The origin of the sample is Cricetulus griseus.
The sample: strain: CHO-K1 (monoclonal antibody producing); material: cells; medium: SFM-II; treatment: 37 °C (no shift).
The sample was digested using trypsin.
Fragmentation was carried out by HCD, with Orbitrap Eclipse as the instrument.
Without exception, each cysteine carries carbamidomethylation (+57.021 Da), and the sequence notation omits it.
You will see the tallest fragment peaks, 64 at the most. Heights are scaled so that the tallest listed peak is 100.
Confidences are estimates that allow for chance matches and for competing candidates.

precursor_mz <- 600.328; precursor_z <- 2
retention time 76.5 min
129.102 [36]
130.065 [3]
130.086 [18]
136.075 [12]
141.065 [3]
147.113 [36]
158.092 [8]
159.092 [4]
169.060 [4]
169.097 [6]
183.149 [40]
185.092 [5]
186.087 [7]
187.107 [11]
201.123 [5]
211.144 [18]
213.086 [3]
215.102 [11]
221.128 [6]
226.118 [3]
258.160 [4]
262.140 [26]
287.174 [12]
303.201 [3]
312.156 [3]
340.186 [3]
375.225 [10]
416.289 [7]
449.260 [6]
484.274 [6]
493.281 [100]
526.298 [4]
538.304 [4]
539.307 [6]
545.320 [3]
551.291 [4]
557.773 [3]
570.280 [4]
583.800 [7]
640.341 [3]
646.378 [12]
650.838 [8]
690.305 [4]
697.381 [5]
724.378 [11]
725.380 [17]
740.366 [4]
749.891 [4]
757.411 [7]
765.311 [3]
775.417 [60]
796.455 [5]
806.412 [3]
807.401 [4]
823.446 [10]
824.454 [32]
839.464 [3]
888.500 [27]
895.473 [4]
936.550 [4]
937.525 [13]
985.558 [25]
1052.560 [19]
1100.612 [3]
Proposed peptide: VDPIETELGVK
Confidence: near certain
Share of listed intensity explained: 59% | Backbone bonds with an ion: 8 of 10 | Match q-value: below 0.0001
Peak identities: y1-H2O 129.102; y1-NH3 130.086; y1 147.113; internal PI-CO 183.149; internal DP-CO 185.092; a2 187.107; internal PI 211.144; internal DP 213.086; b2 215.102; y3 303.201; b3 312.156; internal PIE 340.186; y4 416.289; y9-H2O++ 484.274; y9++ 493.281; y5 545.320; internal PIETE 570.280; y6 646.378; y7-H2O 757.411; y7 775.417; y8 888.500; y9 985.558